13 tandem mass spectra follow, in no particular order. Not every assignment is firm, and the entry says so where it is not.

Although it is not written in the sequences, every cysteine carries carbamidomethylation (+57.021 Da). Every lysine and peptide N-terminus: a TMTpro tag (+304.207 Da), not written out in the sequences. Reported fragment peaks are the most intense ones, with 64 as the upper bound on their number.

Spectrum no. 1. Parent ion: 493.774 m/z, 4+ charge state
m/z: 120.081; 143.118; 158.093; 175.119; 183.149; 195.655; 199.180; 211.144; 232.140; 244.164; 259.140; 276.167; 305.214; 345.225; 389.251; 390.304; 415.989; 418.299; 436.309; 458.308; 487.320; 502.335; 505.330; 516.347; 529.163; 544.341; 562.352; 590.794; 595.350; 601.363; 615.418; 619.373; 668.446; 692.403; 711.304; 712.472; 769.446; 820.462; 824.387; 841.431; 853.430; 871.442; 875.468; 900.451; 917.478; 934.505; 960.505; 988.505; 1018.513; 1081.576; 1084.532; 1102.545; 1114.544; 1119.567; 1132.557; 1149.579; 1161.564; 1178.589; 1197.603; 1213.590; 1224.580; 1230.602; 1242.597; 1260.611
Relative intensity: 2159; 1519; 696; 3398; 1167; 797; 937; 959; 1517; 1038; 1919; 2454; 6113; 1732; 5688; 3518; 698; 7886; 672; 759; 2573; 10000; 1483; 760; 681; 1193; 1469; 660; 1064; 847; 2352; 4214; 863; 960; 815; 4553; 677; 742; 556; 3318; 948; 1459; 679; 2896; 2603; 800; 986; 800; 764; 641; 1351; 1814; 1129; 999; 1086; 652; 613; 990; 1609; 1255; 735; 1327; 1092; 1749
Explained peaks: 175.119 -> y1 +R, 276.167 -> y2 +T, 389.251 -> y3 +I, 502.335 -> y4 +I, 615.418 -> y5 +L, 712.472 -> y6 +P, 418.299 -> b1 +L, 505.330 -> b2 +S, 562.352 -> b3 +G, 619.373 -> b4 +G, 871.442 -> b6 +ID[+23.9581], 1018.513 -> b7 +F, 1132.557 -> b8 +N, 1260.611 -> b9 +Q, 158.093 -> y1-NH3, 259.140 -> y2-NH3, 487.320 -> b2-H2O, 544.341 -> b3-H2O, 601.363 -> b4-H2O, 853.430 -> b6-H2O, 1114.544 -> b8-H2O, 1242.597 -> b9-H2O, 390.304 -> a1, 183.149 -> internal PL-CO, 211.144 -> internal PL, 529.163 -> internal D[+23.9581]FNQ, 120.081 -> imm(F), 305.214 -> cleaved tag
Sequence: LSGGIDFNQPLIITR with an aluminium ion in place of three protons (+23.958 Da) (unlocalised) (prob. 90%)

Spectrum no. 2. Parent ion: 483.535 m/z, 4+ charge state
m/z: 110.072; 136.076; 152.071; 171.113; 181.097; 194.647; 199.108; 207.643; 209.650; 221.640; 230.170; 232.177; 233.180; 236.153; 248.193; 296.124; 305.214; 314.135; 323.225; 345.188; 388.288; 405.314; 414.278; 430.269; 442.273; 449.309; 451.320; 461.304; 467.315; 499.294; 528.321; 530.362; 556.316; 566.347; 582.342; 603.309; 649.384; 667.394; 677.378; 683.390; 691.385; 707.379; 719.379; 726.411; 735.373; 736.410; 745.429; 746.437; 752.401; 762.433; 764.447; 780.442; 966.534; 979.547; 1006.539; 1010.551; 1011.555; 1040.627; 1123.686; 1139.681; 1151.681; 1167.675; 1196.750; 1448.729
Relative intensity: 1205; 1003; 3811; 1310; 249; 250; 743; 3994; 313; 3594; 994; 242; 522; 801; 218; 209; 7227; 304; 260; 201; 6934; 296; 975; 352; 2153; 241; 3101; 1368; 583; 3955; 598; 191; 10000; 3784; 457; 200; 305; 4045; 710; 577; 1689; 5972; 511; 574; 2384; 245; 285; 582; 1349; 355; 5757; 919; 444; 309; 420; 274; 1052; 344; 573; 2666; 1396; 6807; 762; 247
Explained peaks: 451.320 -> y1 +K, 566.347 -> y2 +D, 667.394 -> y3 +T, 780.442 -> y4 +P[+15.9949], 745.429 -> y8^2, 442.273 -> b1 +H, 221.640 -> b1^2, 499.294 -> b2 +G, 556.316 -> b3 +G, 719.379 -> b4 +Y, 1151.681 -> b5 +K, 683.390 -> b7^2 +P[+15.9949]T, 649.384 -> y3-H2O, 762.433 -> y4-H2O, 414.278 -> a1, 528.321 -> a3, 691.385 -> a4, 1123.686 -> a5, 110.072 -> imm(H), 136.076 -> imm(Y), 305.214 -> cleaved tag
Sequence: HGGYKP[+15.9949]TDK (prob. 60%)

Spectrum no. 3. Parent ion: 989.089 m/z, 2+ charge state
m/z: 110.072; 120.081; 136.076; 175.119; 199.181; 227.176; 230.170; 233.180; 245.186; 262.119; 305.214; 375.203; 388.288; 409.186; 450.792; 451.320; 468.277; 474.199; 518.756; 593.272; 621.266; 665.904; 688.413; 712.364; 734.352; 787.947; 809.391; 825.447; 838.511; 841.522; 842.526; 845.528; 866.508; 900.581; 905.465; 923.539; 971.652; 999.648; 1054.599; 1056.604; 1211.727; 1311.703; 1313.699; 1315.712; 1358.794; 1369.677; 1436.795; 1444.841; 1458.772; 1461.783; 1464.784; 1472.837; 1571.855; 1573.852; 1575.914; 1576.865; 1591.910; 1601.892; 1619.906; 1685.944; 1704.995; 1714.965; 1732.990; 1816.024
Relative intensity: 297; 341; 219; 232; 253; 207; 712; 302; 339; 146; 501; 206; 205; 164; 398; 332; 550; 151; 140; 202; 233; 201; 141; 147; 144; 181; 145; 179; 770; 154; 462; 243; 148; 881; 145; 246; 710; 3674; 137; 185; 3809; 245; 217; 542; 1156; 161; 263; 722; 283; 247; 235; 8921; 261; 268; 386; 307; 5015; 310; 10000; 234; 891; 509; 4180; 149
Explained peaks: 245.186 -> y2 +LL, 468.277 -> b1 +Y, 900.581 -> b2 +K, 999.648 -> b3 +V, 1211.727 -> b5 +PD, 1358.794 -> b6 +F, 1472.837 -> b7 +N, 1619.906 -> b8 +F, 1732.990 -> b9 +L, 923.539 -> b10^2 +L, 227.176 -> y2-H2O, 1601.892 -> b8-H2O, 1714.965 -> b9-H2O, 971.652 -> a3, 1444.841 -> a7, 1591.910 -> a8, 1704.995 -> a9, 262.119 -> internal FN, 375.203 -> internal NFL, 409.186 -> internal FNF, 474.199 -> internal PDFN, 621.266 -> internal PDFNF, 734.352 -> internal PDFNFL, 120.081 -> imm(F), 136.076 -> imm(Y), 305.214 -> cleaved tag
Sequence: YKVPDFNFLLL (prob. 99%)

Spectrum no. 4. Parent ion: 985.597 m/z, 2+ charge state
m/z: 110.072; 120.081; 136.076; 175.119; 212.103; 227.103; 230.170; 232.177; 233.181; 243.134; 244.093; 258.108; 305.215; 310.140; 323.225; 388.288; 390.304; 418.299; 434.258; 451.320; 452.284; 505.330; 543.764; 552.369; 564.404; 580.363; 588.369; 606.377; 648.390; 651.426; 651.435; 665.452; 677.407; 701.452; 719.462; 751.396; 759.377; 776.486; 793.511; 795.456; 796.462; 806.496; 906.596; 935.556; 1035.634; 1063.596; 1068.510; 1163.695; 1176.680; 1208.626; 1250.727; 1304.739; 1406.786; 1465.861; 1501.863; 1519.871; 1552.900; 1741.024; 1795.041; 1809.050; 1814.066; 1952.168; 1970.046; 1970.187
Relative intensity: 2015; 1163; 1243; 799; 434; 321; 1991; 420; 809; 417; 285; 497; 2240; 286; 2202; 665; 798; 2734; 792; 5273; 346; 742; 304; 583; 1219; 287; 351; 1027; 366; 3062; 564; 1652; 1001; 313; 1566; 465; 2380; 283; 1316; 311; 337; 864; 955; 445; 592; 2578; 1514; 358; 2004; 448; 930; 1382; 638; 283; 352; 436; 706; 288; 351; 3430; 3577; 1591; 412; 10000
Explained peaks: 451.320 -> y1 +K, 564.404 -> y2 +L, 665.452 -> y3 +T, 793.511 -> y4 +Q, 906.596 -> y5 +I, 1035.634 -> y6 +E, 1163.695 -> y7 +Q, 1250.727 -> y8 +S, 418.299 -> b1 +L, 505.330 -> b2 +S, 606.377 -> b3 +T, 719.462 -> b4 +L, 806.496 -> b5 +S, 1063.596 -> b7 +QE, 1176.680 -> b8 +I, 1304.739 -> b9 +Q, 776.486 -> y4-NH3, 588.369 -> b3-H2O, 701.452 -> b4-H2O, 390.304 -> a1, 305.215 -> cleaved tag
Sequence: LSTLSQEIQTLK with an M+1 precursor (prob. 99%)

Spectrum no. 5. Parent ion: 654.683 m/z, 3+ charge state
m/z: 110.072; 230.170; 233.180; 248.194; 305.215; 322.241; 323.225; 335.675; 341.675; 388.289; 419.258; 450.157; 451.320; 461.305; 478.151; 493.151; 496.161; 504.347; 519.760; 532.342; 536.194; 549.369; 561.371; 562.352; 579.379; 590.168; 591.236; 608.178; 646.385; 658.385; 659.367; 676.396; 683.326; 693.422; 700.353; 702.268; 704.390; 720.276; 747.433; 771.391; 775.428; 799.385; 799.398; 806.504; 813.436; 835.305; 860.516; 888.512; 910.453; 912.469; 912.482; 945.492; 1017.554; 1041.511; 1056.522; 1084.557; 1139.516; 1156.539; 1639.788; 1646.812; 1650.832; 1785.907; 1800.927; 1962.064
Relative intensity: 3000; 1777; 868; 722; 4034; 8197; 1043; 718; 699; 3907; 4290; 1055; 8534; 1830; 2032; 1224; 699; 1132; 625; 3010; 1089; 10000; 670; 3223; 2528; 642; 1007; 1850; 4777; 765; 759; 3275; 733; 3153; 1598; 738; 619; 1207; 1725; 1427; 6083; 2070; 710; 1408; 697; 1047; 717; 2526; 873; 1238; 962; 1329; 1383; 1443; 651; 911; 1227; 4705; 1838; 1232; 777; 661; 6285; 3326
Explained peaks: 451.320 -> y1 +K, 579.379 -> y2 +Q, 693.422 -> y3 +N, 806.504 -> y4 +L, 945.492 -> y5 +D[+23.9581], 419.258 -> b1 +N, 532.342 -> b2 +I, 646.385 -> b3 +N, 775.428 -> b4 +E, 888.512 -> b5 +I, 1017.554 -> b6 +E, 1156.539 -> b7 +D[+23.9581], 561.371 -> y2-H2O, 562.352 -> y2-NH3, 676.396 -> y3-NH3, 1056.522 -> y6-H2O, 1139.516 -> b7-NH3, 504.347 -> a2, 747.433 -> a4, 860.516 -> a5, 496.161 -> internal ED[+23.9581]LN, 305.215 -> cleaved tag
Sequence: NINEIEDLNQK, carrying an aluminium ion in place of three protons (+23.958 Da) at an undetermined site (prob. 90%)

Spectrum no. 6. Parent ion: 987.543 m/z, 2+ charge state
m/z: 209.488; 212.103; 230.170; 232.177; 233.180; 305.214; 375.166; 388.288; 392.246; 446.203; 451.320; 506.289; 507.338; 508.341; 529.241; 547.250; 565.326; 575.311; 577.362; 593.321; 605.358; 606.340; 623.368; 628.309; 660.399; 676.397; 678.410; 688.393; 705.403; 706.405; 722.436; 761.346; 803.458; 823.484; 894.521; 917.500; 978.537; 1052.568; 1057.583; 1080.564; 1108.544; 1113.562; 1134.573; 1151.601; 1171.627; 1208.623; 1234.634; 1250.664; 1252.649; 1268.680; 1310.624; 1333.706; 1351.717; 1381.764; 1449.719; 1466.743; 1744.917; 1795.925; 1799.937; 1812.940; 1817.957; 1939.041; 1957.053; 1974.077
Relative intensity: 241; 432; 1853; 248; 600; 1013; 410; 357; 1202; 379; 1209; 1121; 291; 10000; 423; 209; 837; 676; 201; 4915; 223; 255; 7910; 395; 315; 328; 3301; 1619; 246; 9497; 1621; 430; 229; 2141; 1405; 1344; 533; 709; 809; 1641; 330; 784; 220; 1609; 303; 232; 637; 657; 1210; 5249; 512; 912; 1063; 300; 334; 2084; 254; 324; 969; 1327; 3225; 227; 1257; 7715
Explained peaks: 451.320 -> y1 +K, 508.341 -> y2 +G, 623.368 -> y3 +N[+0.9840], 722.436 -> y4 +V, 823.484 -> y5 +T, 894.521 -> y6 +A, 1057.583 -> y7 +Y, 1171.627 -> y8 +N, 1268.680 -> y9 +P, 1381.764 -> y10 +L, 392.246 -> b1 +S, 506.289 -> b2 +N, 593.321 -> b3 +S, 706.405 -> b4 +L, 803.458 -> b5 +P, 917.500 -> b6 +N, 1080.564 -> b7 +Y, 1151.601 -> b8 +A, 1252.649 -> b9 +T, 1351.717 -> b10 +V, 1466.743 -> b11 +N[+0.9840], 605.358 -> y3-H2O, 606.340 -> y3-NH3, 1250.664 -> y9-H2O, 575.311 -> b3-H2O, 688.393 -> b4-H2O, 1134.573 -> b8-NH3, 1234.634 -> b9-H2O, 1333.706 -> b10-H2O, 1449.719 -> b11-NH3, 565.326 -> a3, 678.410 -> a4, 1052.568 -> a7, 978.537 -> parent-H2O^2, 1974.077 -> parent, 212.103 -> internal PN, 375.166 -> internal PNY, 446.203 -> internal PNYA, 547.250 -> internal PNYAT, 305.214 -> cleaved tag
Sequence: SNSLPNYATVN[+0.9840]GK (prob. 99%)

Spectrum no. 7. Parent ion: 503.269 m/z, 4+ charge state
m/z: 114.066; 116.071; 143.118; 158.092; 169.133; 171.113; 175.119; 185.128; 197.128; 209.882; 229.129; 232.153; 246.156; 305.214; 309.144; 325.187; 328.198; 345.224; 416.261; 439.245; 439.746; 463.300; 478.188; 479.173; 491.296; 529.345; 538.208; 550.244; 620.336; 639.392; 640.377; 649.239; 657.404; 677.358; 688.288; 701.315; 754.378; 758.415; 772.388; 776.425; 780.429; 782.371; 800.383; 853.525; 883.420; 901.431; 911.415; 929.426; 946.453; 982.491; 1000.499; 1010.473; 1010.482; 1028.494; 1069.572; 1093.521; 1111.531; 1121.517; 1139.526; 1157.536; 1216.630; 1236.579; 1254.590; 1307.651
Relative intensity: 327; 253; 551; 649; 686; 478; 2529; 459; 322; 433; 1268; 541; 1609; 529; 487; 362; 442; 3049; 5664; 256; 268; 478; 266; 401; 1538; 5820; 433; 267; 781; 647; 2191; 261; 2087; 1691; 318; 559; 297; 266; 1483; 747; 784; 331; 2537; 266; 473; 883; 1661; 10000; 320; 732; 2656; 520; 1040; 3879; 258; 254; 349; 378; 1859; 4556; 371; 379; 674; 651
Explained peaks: 175.119 -> y1 +R, 246.156 -> y2 +A, 345.224 -> y3 +V, 416.261 -> y4 +A, 529.345 -> y5 +L, 657.404 -> y6 +Q, 853.525 -> y8 +PV, 491.296 -> b1 +W, 620.336 -> b2 +E, 677.358 -> b3 +G, 776.425 -> b4 +V, 929.426 -> b5 +E[+23.9581], 1028.494 -> b6 +V, 1157.536 -> b7 +E, 1254.590 -> b8 +P, 158.092 -> y1-NH3, 229.129 -> y2-NH3, 328.198 -> y3-NH3, 640.377 -> y6-NH3, 1216.630 -> y11-H2O, 758.415 -> b4-H2O, 911.415 -> b5-H2O, 1010.482 -> b6-H2O, 1139.526 -> b7-H2O, 1236.579 -> b8-H2O, 463.300 -> a1, 901.431 -> a5, 1000.499 -> a6, 143.118 -> internal AV-CO, 169.133 -> internal PV-CO, 171.113 -> internal AV, 185.128 -> internal LA, 197.128 -> internal PV, 325.187 -> internal PVQ, 479.173 -> internal E[+23.9581]VEP, 305.214 -> cleaved tag
Sequence: WEGVEVEPVQLAVAR with an aluminium ion in place of three protons (+23.958 Da); the site is not settled (prob. 90%)

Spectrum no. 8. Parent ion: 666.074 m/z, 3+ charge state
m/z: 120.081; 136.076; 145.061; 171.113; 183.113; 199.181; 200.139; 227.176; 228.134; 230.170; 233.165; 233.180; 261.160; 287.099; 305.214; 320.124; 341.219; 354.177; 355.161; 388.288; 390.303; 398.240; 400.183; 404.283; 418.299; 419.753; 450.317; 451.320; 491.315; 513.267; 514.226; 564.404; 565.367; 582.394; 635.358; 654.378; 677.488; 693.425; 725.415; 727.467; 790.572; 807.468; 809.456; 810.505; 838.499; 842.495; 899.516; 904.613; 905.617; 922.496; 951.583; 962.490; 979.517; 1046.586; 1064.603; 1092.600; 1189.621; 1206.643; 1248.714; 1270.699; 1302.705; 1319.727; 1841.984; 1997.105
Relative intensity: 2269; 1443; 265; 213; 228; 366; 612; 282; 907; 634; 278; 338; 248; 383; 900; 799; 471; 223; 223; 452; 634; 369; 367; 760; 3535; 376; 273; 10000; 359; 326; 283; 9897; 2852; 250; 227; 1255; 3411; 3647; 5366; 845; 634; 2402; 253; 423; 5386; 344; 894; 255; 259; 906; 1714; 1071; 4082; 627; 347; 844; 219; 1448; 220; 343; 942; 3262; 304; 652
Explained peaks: 451.320 -> y1 +K, 564.404 -> y2 +L, 677.488 -> y3 +L, 790.572 -> y4 +L, 904.613 -> y5 +N, 418.299 -> b1 +I, 565.367 -> b2 +F, 693.425 -> b3 +Q, 807.468 -> b4 +N, 922.496 -> b5 +N[+0.9840], 979.517 -> b6 +G, 1092.600 -> b7 +L, 1206.643 -> b8 +N, 1319.727 -> b9 +L, 962.490 -> b6-NH3, 1189.621 -> b8-NH3, 1302.705 -> b9-NH3, 390.303 -> a1, 1064.603 -> a7, 171.113 -> internal GL, 199.181 -> internal LL-CO, 200.139 -> internal LN-CO, 227.176 -> internal LL, 228.134 -> internal LN, 287.099 -> internal NN[+0.9840]G, 341.219 -> internal LNL, 398.240 -> internal GLNL, 400.183 -> internal NN[+0.9840]GL, 120.081 -> imm(F), 305.214 -> cleaved tag, 905.617 -> y5 iso1
Sequence: IFQNN[+0.9840]GLNLLLK (prob. 99%)

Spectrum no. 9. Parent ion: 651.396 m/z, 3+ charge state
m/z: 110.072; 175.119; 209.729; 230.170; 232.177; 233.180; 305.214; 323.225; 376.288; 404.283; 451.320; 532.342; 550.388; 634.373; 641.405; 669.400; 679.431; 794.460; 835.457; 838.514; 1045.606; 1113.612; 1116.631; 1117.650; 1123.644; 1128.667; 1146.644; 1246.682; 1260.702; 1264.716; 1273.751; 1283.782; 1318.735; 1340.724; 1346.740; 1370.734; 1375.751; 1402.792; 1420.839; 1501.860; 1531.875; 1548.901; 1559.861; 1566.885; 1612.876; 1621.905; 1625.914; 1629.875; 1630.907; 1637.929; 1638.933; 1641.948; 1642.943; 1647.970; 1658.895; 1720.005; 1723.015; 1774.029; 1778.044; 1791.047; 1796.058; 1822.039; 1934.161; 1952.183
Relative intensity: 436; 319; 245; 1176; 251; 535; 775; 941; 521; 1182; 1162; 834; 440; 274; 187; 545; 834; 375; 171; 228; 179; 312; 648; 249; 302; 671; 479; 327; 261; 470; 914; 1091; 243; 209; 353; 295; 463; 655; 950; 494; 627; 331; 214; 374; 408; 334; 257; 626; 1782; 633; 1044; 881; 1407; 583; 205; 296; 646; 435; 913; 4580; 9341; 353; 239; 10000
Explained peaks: 451.320 -> y1 +K, 550.388 -> y2 +V, 679.431 -> y3 +E, 794.460 -> y4 +D, 1283.782 -> y6 +GK, 1420.839 -> y7 +H, 1548.901 -> y8 +Q, 404.283 -> b1 +V, 532.342 -> b2 +Q, 669.400 -> b3 +H, 1273.751 -> b6 +GKD, 1402.792 -> b7 +E, 1501.860 -> b8 +V, 1531.875 -> y8-NH3, 376.288 -> a1, 641.405 -> a3, 1952.183 -> parent, 110.072 -> imm(H), 305.214 -> cleaved tag
Sequence: VQHGKDEVK (prob. 99%)

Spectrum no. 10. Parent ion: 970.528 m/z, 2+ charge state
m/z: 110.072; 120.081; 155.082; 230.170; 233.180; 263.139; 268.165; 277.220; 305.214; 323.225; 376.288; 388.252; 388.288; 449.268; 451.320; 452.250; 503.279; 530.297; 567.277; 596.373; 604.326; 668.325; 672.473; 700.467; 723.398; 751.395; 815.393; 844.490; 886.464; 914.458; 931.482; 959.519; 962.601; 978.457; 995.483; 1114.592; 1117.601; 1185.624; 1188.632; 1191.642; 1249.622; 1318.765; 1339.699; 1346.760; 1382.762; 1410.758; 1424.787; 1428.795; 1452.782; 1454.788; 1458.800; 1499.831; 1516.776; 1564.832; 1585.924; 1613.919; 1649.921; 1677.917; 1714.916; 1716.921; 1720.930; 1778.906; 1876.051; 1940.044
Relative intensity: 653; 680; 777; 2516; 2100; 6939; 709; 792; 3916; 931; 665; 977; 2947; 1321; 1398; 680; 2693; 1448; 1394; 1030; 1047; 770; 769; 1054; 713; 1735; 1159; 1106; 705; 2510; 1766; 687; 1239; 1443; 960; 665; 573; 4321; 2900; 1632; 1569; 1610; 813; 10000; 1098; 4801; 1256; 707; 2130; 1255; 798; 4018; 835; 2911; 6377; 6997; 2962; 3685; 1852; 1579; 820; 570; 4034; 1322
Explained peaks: 263.139 -> y2 +PF, 530.297 -> y5 +PGL, 962.601 -> y6 +K, 452.250 -> b1 +M[+15.9949], 567.277 -> b2 +D, 668.325 -> b3 +T, 815.393 -> b4 +F, 978.457 -> b5 +Y, 1410.758 -> b6 +K, 1564.832 -> b8 +PG, 1677.917 -> b9 +L, 503.279 -> b2-CH4SO, 604.326 -> b3-CH4SO, 751.395 -> b4-CH4SO, 914.458 -> b5-CH4SO, 1346.760 -> b6-CH4SO, 1613.919 -> b9-CH4SO, 1382.762 -> a6, 1649.921 -> a9, 1940.044 -> parent, 268.165 -> internal PGL, 700.467 -> internal KPGL, 844.490 -> internal TFYK, 120.081 -> imm(F), 305.214 -> cleaved tag
Sequence: M[+15.9949]DTFYKPGLPF (prob. 99%)

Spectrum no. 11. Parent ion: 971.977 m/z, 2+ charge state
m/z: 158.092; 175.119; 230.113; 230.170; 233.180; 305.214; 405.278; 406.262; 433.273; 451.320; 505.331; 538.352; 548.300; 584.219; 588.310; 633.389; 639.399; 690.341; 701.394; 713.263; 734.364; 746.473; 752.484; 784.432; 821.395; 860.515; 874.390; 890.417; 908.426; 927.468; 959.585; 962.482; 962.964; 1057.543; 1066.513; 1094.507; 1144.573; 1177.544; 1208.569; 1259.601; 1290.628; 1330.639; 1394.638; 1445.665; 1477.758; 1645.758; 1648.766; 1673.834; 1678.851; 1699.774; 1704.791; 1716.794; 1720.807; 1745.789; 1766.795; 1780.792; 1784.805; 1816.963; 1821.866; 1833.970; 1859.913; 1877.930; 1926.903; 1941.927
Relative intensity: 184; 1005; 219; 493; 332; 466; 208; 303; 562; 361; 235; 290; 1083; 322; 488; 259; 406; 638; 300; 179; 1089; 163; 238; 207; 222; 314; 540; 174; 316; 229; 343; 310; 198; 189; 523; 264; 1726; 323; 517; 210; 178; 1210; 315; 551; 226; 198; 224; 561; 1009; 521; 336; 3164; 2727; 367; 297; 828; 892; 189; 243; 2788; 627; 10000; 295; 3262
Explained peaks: 175.119 -> y1 +R, 588.310 -> y5, 701.394 -> y6 +I, 1208.569 -> y10, 1394.638 -> y12 +AD, 433.273 -> b1 +Q, 548.300 -> b2 +D, 734.364 -> b4 +AD, 821.395 -> b5 +S, 908.426 -> b6 +S, 1094.507 -> b7 +W, 158.092 -> y1-NH3, 784.432 -> y7-CH4SO, 1057.543 -> y9-CH4SO, 1144.573 -> y10-CH4SO, 1259.601 -> y11-CH4SO, 1330.639 -> y12-CH4SO, 1445.665 -> y13-CH4SO, 890.417 -> b6-H2O, 1177.544 -> b8-CH4SO, 1290.628 -> b9-CH4SO, 405.278 -> a1, 1066.513 -> a7, 1941.927 -> parent, 305.214 -> cleaved tag
Sequence: QDADSSWM[+15.9949]IGVQER with an M+1 precursor (prob. 90%)

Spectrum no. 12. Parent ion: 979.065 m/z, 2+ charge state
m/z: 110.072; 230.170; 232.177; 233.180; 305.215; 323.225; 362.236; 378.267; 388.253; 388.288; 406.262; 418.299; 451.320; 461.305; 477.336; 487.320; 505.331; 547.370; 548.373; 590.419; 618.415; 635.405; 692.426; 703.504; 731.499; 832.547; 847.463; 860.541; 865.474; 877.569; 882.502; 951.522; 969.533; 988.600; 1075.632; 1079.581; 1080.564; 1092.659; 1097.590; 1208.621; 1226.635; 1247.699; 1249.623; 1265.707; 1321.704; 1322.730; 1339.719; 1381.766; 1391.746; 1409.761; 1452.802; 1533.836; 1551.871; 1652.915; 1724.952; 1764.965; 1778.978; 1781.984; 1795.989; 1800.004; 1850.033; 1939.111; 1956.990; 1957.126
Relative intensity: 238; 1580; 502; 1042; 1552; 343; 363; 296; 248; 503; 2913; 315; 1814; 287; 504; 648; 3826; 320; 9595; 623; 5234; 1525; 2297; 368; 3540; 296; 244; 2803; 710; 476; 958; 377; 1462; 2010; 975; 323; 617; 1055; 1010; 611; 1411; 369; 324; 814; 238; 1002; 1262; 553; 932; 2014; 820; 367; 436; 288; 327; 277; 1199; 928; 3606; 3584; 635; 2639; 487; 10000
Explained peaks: 451.320 -> y1 +K, 548.373 -> y2 +P, 635.405 -> y3 +S, 692.426 -> y4 +G, 882.502 -> y5 +W[+3.9949], 969.533 -> y6 +S, 1097.590 -> y7 +Q, 1226.635 -> y8 +E, 1339.719 -> y9 +I, 1452.802 -> y10 +I, 1551.871 -> y11 +V, 406.262 -> b1 +T, 505.331 -> b2 +V, 618.415 -> b3 +I, 731.499 -> b4 +I, 860.541 -> b5 +E, 988.600 -> b6 +Q, 1075.632 -> b7 +S, 1265.707 -> b8 +W[+3.9949], 1322.730 -> b9 +G, 1409.761 -> b10 +S, 865.474 -> y5-NH3, 951.522 -> y6-H2O, 1079.581 -> y7-H2O, 1080.564 -> y7-NH3, 1208.621 -> y8-H2O, 1321.704 -> y9-H2O, 487.320 -> b2-H2O, 1247.699 -> b8-H2O, 1391.746 -> b10-H2O, 378.267 -> a1, 477.336 -> a2, 590.419 -> a3, 703.504 -> a4, 832.547 -> a5, 1381.766 -> a10, 1957.126 -> parent, 305.215 -> cleaved tag
Sequence: TVIIEQSW[+3.9949]GSPK (prob. 90%)

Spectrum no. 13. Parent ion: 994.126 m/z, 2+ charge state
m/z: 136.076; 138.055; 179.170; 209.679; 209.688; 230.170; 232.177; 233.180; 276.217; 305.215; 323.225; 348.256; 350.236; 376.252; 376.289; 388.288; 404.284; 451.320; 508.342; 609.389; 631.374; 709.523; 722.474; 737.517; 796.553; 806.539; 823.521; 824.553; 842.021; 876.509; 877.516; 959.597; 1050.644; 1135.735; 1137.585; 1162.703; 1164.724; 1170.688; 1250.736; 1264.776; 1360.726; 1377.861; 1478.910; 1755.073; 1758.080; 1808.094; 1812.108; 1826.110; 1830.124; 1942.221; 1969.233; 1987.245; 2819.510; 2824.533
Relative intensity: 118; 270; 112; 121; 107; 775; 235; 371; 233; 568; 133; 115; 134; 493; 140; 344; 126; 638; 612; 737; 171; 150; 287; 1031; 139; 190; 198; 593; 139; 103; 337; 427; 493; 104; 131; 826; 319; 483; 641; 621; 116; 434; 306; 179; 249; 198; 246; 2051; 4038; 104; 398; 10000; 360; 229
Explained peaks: 451.320 -> y1 +K, 508.342 -> y2 +G, 609.389 -> y3 +T, 722.474 -> y4 +I, 823.521 -> y5 +T, 1162.703 -> y8 +PEI, 737.517 -> b1 +K, 824.553 -> b2 +S, 1050.644 -> b4 +PE, 1264.776 -> b6 +IT, 1377.861 -> b7 +I, 1478.910 -> b8 +T, 806.539 -> b2-H2O, 709.523 -> a1, 796.553 -> a2, 305.215 -> cleaved tag
Sequence: KSPEITITGK with an M+1 precursor (prob. 99%)

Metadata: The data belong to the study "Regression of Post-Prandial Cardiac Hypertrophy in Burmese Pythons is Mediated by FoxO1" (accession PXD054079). The specimen is from Python bivittatus. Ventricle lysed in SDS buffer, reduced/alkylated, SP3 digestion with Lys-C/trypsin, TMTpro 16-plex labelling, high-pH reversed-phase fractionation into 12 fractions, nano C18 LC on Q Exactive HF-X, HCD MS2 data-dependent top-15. Proteolysis: trypsin. Instrument = Q Exactive HF-X. Note that fragments of known charge are reported as if singly charged.